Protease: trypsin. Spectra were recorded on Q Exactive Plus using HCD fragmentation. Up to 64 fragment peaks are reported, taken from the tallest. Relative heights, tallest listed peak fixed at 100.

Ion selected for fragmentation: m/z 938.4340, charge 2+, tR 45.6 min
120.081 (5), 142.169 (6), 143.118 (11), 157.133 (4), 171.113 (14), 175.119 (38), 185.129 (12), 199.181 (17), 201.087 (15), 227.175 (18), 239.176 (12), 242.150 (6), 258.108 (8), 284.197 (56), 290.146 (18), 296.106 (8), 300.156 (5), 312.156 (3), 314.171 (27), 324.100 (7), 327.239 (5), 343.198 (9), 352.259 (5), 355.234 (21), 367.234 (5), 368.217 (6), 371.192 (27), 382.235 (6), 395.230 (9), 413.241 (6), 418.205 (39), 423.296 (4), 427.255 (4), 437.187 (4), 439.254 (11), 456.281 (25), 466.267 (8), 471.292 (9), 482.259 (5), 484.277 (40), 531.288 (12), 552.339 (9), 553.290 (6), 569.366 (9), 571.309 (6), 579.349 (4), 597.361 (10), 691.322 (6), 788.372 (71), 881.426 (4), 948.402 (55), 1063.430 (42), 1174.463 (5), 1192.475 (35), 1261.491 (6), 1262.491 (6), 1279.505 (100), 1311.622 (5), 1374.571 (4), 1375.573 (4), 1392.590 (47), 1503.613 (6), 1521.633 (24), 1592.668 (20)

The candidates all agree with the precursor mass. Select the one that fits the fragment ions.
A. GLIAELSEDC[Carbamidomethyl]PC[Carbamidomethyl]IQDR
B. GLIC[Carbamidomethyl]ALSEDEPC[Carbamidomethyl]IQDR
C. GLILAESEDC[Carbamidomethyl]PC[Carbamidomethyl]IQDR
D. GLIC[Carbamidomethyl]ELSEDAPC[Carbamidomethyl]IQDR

A = GLIAELSEDC[Carbamidomethyl]PC[Carbamidomethyl]IQDR.

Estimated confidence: 99%
Annotated peaks: 1279.505: y10 | 788.372: y6 | 284.197: b3 | 948.402: y7 | 1392.590: y11 | 1063.430: y8 | 484.277: b5 | 418.205: y3 | 175.119: y1 | 1192.475: y9 | 314.171: int. IAE | 456.281: a5 | 1521.633: y12 | 355.234: b4 | 1592.668: y13 | 227.175: int. LI | 290.146: y2 | 199.181: int. LI-CO | 201.087: int. AE | 171.113: b2 | 531.288: y4 | 185.129: int. IA | 143.118: a2 | 597.361: b6 | 569.366: a6 | 466.267: b5-H2O | 691.322: y5 | 1503.613: y12-H2O | 1262.491: y10-H2O iso1 | 1261.491: y10-H2O | 242.150: int. IQ | 327.239: a4 | 1174.463: y9-H2O | 157.133: int. IA-CO | 1375.573: y11-NH3 | 427.255: int. LIAE | 579.349: b6-H2O | 1374.571: y11-H2O